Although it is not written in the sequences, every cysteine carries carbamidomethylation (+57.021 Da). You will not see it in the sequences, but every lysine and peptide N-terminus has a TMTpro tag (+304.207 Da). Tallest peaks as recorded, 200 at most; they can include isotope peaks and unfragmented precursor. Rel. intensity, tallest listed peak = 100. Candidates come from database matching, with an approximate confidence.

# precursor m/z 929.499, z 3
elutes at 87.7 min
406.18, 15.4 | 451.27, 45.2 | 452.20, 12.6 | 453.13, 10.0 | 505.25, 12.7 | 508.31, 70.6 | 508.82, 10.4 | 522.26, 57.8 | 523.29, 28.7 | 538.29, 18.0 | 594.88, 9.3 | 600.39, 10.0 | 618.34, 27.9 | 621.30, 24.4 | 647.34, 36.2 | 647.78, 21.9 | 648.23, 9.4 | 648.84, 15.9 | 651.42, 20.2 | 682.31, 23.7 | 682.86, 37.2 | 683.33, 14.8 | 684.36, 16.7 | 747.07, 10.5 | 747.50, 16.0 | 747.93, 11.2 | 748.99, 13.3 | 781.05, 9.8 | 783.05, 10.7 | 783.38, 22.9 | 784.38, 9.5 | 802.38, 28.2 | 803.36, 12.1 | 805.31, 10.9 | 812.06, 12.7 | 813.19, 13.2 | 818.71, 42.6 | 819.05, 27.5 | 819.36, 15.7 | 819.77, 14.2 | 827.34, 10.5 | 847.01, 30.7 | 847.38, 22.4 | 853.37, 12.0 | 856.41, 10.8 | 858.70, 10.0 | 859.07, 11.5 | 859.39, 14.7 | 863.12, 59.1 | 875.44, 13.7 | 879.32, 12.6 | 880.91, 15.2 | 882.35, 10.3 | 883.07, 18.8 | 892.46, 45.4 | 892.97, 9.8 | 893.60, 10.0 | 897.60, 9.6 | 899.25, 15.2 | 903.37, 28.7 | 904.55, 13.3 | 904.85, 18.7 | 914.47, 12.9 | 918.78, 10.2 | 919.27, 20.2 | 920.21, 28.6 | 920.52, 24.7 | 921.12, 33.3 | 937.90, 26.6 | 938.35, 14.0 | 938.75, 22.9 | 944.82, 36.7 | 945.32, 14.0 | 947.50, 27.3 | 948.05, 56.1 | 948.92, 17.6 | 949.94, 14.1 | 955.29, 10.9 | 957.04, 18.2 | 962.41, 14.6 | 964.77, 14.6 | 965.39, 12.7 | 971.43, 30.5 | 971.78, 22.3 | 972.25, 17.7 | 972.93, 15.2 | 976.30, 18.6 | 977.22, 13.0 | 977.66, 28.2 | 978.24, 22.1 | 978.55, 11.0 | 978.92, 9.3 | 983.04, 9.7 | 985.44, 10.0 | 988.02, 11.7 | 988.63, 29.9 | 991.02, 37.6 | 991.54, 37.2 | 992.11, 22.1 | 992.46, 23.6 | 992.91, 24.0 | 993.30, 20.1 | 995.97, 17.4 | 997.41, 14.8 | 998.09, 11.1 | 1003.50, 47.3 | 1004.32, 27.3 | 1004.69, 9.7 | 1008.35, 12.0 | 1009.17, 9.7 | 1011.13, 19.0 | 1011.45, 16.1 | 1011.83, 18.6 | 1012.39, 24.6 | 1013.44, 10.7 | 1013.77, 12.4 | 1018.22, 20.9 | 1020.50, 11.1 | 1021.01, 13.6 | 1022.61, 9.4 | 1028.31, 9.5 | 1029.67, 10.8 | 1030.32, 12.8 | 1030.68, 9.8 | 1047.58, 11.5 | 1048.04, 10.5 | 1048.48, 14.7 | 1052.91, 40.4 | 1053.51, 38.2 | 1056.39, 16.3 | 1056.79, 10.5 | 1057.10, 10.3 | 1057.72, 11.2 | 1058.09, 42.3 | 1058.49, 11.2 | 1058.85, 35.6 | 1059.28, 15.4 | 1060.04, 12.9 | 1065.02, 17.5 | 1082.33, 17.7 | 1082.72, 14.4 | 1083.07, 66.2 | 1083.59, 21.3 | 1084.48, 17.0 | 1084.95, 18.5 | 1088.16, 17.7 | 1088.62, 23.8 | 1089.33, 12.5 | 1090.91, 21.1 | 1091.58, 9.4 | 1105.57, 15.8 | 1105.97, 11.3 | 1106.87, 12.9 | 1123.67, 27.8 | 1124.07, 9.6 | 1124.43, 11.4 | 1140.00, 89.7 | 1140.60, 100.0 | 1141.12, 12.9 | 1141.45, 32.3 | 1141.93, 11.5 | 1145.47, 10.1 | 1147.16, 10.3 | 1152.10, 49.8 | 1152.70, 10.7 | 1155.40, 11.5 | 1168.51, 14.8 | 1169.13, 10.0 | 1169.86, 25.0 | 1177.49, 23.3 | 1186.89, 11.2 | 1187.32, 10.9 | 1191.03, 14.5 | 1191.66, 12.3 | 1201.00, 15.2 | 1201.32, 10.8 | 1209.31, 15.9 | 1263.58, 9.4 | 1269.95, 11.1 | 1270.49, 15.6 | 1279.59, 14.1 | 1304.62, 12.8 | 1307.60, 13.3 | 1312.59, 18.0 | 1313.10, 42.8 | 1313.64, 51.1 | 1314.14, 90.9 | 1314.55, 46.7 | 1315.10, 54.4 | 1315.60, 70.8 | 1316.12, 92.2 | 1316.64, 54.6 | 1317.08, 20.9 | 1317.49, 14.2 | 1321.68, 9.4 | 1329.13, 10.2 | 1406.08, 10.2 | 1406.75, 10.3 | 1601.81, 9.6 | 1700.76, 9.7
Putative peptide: TVIEQQPVLCEVFCRDGK
Certainty: fairly confident
Alternative assignments: none found
Calculated monoisotopic mass: 2785.4752 Da
Fragment assignments:
mz,ion
406.18,b1
451.27,y1
452.20,y1 13C
505.25,b2
508.31,y2
618.34,b3
747.50,b4
875.44,b5
892.46,y12^2
1003.50,b6
1004.32,b6 13C
1020.50,y14^2
1140.00,b16^2
1168.51,b17^2 or y7-NH3
1601.81,b11
1700.76,b12

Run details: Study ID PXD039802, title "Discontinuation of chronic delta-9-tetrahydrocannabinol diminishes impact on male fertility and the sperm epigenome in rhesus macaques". Taxon: Macaca mulatta. Experimental condition: run type: fraction series; material: seminal fluid; mixed conditions: pre-THC, moderate THC, heavy THC and post-discontinuation samples plus pooled reference. enzyme=trypsin. The instrument in this experiment was Orbitrap Fusion. Fragment masses are of low resolution, good to about 0.5 m/z.